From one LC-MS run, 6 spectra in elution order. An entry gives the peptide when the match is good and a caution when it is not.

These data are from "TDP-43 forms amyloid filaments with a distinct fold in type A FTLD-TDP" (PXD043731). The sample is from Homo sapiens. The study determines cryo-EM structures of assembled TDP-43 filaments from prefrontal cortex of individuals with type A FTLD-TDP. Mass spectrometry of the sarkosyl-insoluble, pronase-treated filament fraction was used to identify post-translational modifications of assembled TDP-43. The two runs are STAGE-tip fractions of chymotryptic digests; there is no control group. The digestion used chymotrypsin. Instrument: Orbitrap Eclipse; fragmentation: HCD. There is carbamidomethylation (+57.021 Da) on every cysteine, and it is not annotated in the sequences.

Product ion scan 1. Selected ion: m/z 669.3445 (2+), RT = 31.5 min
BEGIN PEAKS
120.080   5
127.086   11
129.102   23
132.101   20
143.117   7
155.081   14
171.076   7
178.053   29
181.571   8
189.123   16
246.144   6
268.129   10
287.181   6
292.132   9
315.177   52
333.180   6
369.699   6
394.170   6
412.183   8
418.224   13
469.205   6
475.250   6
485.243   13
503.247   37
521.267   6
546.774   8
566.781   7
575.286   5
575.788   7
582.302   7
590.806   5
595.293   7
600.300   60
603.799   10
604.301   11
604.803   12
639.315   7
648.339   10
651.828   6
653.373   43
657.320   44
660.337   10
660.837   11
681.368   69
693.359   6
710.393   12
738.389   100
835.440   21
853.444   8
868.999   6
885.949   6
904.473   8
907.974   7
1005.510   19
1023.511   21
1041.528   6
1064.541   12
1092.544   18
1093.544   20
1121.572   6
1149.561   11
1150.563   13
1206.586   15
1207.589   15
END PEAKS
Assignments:
y1+ +L: 132.101
y2+ +G: 189.123
y3+ +G: 246.144
y4+ +S: 333.180
y6+ +P[+15.9949]G: 503.247
y7+ +P: 600.300
y8+ +G: 657.320
y10+ +PV: 853.444
y12+ +P[+15.9949]G: 1023.511
b3+ +TGR: 315.177
b5+ +P[+15.9949]G: 485.243
b6+ +P: 582.302
b7+ +V: 681.368
b8+ +G: 738.389
b8++: 369.699
b9+ +P: 835.440
b9++: 418.224
b11+ +P[+15.9949]G: 1005.510
b12+ +S: 1092.544
b12++: 546.774
b13+ +G: 1149.561
b13++: 575.286
b14+ +G: 1206.586
b14++: 603.799
y8-H2O+: 639.315
a3+: 287.181
a7+: 653.373
a8+: 710.393
a12+: 1064.541
a13+: 1121.572
p-H2O++: 660.337
p-NH3++: 660.837
internal GP-CO: 127.086
internal GP: 155.081
internal P[+15.9949]G: 171.076
internal P[+15.9949]GP: 268.129
internal PP[+15.9949]GSG: 412.183
internal PP[+15.9949]GSGG: 469.205
b13++ 13C: 575.788
b14++ 13C: 604.301
b14++ 13C2: 604.803
b12+ 13C: 1093.544
b13+ 13C: 1150.563
b14+ 13C: 1207.589
Putative IDs:
  TGRP[+15.9949]GPVGPP[+15.9949]GSGGL, probability 75%
Neutral mass: 1336.674 Da

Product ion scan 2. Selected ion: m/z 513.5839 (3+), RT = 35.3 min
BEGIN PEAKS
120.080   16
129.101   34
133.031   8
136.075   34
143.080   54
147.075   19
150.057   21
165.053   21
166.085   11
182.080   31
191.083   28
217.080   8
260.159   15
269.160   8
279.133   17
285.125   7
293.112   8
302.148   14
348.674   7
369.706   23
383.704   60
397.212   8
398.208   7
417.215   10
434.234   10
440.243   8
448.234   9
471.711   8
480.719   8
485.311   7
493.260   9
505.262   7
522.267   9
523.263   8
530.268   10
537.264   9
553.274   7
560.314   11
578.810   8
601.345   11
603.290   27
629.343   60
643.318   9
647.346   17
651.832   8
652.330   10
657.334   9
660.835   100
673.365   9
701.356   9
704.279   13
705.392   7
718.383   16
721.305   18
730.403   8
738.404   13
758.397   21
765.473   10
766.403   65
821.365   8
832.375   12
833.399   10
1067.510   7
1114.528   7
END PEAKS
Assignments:
y5+: 560.314
y6+ +S: 647.346
y7+ +A: 718.383
y10+ +YAD: 1067.510
y12++ +PR: 660.835
b7+: 821.365
y7-NH3+: 701.356
y12-H2O++: 651.832
a2+: 191.083
internal PRYAD: 603.290
immonium Y: 136.075
y12-H2O++ 13C: 652.330
Putative IDs:
  SMPRYADASGRNTL, probability 90%
Protein match: Myotubularin-related protein 5 (SBF1, O95248) | Neutral mass: 1537.730 Da

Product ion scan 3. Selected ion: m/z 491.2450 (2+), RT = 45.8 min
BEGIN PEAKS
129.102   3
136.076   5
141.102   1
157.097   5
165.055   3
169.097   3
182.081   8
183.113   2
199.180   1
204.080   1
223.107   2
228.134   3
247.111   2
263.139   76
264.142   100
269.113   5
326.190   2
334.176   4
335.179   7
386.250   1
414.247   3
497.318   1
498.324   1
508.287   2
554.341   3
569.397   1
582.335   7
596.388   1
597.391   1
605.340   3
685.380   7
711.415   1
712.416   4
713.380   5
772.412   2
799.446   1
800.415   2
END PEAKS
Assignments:
y1+ +Y: 182.081
y2+ +S: 269.113
b4+: 414.247
b6+ +PA: 582.335
b7+ +M: 713.380
b8+ +S: 800.415
a4+: 386.250
a6+: 554.341
a7+: 685.380
a8+: 772.412
immonium Y: 136.076
Putative IDs:
  RGSIPAMSY, probability 85%
Protein match: Ras/Rap GTPase-activating protein SynGAP (SYNGAP1, Q96PV0) | Neutral mass: 980.475 Da

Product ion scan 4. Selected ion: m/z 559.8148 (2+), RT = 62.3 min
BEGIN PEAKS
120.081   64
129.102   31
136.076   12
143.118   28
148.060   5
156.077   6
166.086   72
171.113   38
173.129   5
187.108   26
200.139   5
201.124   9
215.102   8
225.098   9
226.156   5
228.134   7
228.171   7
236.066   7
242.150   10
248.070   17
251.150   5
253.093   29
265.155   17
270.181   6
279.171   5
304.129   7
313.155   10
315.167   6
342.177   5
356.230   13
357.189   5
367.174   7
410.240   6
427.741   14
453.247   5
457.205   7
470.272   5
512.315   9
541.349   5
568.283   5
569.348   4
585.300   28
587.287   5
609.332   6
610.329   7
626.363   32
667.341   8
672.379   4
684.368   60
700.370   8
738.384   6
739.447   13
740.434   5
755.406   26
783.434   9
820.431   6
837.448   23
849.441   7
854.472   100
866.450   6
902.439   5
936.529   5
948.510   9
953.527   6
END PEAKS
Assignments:
y1+ +F: 166.086
y2+ +V: 265.155
y7+: 849.441
y8+ +V: 948.510
b2+ +VA: 171.113
b3+ +V: 270.181
b5+ +KN: 512.315
b6+ +N: 626.363
b7+ +I: 739.447
b8+ +D: 854.472
b8++: 427.741
b6-NH3+: 609.332
b8-NH3+: 837.448
a2+: 143.118
internal DV-CO: 187.108
internal NI-CO: 200.139
internal DV: 215.102
internal NI: 228.134
internal VK: 228.171
internal NNI: 342.177
internal KNN: 357.189
internal NNID: 457.205
internal KNNI: 470.272
immonium F: 120.081
Putative IDs:
  VAVKNNIDVF, probability 99%
Neutral mass: 1117.615 Da

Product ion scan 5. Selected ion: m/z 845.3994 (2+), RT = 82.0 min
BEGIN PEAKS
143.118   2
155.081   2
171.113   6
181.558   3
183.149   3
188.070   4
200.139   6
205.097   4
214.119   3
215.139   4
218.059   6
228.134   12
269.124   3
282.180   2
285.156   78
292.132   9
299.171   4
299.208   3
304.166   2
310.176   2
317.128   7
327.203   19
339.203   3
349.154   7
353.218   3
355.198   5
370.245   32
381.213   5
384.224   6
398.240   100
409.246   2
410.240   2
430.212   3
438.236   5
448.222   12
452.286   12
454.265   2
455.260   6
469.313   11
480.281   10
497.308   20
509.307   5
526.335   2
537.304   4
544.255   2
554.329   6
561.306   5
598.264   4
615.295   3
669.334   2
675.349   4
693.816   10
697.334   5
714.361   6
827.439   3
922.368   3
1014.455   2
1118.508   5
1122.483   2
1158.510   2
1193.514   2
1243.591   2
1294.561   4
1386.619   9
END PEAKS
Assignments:
y1+ +W: 205.097
y2+ +V: 304.166
b2+ +PG: 155.081
b3+ +N: 269.124
b9+: 1014.455
b11+ +GS: 1158.510
b13+ +ID: 1386.619
b13++: 693.816
b4-NH3+: 349.154
Putative IDs:
  PGNPERFSEGSIDVW, probability 80%
Neutral mass: 1688.784 Da

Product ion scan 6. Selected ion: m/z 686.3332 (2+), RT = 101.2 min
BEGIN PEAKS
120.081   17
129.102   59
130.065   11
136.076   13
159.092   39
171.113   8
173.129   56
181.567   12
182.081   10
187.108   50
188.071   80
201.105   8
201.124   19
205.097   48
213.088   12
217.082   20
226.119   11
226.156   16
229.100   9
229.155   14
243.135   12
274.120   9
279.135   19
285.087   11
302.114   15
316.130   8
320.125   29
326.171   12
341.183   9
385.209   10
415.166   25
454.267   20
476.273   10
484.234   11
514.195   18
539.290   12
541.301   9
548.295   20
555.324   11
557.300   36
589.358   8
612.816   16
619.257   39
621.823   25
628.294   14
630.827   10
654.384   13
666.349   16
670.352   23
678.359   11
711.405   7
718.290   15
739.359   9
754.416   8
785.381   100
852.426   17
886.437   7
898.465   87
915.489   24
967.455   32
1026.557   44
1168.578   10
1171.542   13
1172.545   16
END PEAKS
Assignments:
y1+ +W: 205.097
y2+ +D: 320.125
y5+ +PDW: 718.290
y9+: 1171.542
b2+ +SL: 201.124
b5+ +PKD: 541.301
b6+ +L: 654.384
y2-H2O+: 302.114
a2+: 173.129
immonium W: 159.092
y9+ 13C: 1172.545
Putative IDs:
  SLPKDLPDWDW, probability 90%
Protein match: Ubiquitin carboxyl-terminal hydrolase CYLD (CYLD, Q9NQC7) | Neutral mass: 1370.652 Da